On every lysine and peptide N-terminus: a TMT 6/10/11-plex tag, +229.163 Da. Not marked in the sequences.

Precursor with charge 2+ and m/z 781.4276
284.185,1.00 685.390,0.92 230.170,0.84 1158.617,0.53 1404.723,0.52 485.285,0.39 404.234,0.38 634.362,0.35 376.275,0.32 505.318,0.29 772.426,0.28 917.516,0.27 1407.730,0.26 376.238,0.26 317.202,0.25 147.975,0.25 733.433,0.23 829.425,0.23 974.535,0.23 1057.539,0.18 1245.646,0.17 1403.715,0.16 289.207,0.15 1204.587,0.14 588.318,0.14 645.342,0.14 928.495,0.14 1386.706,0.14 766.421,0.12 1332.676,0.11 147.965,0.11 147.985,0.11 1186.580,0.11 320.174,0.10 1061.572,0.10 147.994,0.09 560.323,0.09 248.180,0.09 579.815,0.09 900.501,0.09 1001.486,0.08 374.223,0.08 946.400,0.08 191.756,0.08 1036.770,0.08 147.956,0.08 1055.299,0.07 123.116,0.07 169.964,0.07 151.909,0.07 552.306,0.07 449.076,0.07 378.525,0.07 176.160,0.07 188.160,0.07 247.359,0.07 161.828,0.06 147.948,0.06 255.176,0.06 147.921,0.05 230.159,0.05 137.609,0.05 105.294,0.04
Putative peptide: SSPSGPSVEEK
Conf.: 99%
PTMs: only the fixed ones
Precursor mass error: +0.4 ppm
Share of listed intensity explained: 49%
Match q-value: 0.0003
Precursor neutral mass: 1560.841 Da
Order taken from the database: P6-S7
Peak assignments:
230.17 → tag ion
1158.62 → y9
404.23 → b2
634.36 → y3
376.28 → y1
505.32 → y2
772.43 → precursor-H2O 2+
917.52 → y6
376.24 → a2
317.20 → b1
733.43 → y4
829.43 → b7
974.54 → y7
1057.54 → b9
1245.65 → y10
289.21 → a1
588.32 → b4
645.34 → b5
928.50 → b8
1186.58 → b10
1061.57 → y8
560.32 → a4
579.82 → y9 2+
900.50 → a8

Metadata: The sample comes from Canis lupus familiaris. Digestion: trypsin. Instrument | Orbitrap Fusion Lumos.